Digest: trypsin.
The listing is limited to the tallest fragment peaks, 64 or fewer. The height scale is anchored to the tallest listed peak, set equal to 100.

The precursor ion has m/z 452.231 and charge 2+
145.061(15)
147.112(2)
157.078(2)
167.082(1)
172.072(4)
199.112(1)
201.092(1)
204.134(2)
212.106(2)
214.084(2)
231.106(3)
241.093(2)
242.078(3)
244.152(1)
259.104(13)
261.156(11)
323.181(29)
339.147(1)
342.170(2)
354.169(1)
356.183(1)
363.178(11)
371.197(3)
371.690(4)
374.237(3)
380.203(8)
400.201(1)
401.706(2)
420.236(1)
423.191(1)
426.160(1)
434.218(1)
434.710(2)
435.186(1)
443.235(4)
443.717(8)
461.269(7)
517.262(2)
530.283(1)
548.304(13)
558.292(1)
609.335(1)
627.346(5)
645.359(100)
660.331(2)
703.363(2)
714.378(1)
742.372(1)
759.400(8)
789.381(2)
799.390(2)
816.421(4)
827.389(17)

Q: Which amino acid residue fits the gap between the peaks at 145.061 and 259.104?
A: Subtraction gives 114.043, which matches the residue mass of asparagine (N) (114.043).

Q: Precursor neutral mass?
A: The value is 902.447 Da, the product of (m/z − 1.00728) and 2.

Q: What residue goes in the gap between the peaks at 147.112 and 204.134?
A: A difference of 57.022 is observed; it matches glycine (G), residue mass 57.021.

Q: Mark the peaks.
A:
147.112  y1
204.134  y2
261.156  y3
374.237  y4
461.269  y5
548.304  y6
645.359  y7
323.181  y7^2
759.400  y8
380.203  y8^2
816.421  y9
145.061  b2
259.104  b3
627.346  y7-H2O
742.372  y8-NH3
371.197  y8-H2O^2
371.690  y8-NH3^2
799.390  y9-NH3
400.201  y9-NH3^2
241.093  b3-H2O
242.078  b3-NH3
426.160  b5-NH3
231.106  a3
443.717  parent-NH3^2
172.072  int(GN)

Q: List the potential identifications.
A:
* SGNPSSLGGK	0.99